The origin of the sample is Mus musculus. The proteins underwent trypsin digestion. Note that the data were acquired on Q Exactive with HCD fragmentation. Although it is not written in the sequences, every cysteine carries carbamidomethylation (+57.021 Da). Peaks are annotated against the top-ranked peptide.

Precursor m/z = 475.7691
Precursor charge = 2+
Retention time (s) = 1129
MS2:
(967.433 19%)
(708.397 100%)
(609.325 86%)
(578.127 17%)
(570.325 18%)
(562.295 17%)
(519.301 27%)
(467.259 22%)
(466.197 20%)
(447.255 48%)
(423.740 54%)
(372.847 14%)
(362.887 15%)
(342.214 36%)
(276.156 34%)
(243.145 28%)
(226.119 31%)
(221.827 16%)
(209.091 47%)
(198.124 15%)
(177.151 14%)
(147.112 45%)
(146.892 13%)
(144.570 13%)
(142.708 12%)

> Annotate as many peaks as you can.
147.112,y_1 +K
276.156,y_2 +E
609.325,y_5 +GYI
708.397,y_6 +V
243.145,b_2 +NK
342.214,b_3 +V
562.295,b_5 +GY
226.119,b_2-NH3
467.259,parent-NH3++

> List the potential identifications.
NKVGYIEK
ID confidence: confident